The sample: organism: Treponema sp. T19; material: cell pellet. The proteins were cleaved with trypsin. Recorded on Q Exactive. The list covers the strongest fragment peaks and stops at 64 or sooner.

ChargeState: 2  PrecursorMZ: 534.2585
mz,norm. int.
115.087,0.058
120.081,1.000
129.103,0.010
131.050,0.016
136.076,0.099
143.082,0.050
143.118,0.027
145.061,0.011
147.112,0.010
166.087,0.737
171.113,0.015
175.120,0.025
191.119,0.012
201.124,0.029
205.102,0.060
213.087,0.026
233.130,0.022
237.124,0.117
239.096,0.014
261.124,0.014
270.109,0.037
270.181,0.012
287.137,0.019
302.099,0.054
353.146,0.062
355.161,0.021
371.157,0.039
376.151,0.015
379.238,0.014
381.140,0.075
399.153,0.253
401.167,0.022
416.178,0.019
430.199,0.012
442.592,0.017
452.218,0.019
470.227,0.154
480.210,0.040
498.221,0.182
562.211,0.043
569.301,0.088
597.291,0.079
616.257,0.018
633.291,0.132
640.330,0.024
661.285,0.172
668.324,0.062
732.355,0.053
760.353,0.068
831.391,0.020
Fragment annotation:
166.087 → y1 +F
237.124 → y2 +A
261.124 → b2 +YP
376.151 → b3 +N[+0.9840]
562.211 → b5 +GE
661.285 → b6 +V
760.353 → b7 +V
831.391 → b8 +A
233.130 → a2
633.291 → a6
732.355 → a7
115.087 → AA-CO internal
143.082 → AA internal
143.118 → VA-CO internal
171.113 → VA internal
213.087 → PN[+0.9840] internal
270.109 → PN[+0.9840]G internal
270.181 → VVA internal
302.099 → N[+0.9840]GE internal
399.153 → PN[+0.9840]GE internal
401.167 → N[+0.9840]GEV internal
498.221 → PN[+0.9840]GEV internal
597.291 → PN[+0.9840]GEVV internal
120.081 → F immonium
136.076 → Y immonium
Interpretation: YPN[+0.9840]GEVVAAF (prob. 0.98)
Modifications: deamidation on N3
Monoisotopic mass: 1066.4971 Da
Intensity explained: 79%
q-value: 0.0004
Precursor neutral mass: 1066.502 Da
Order taken from the database: Y1-P2, G4-E5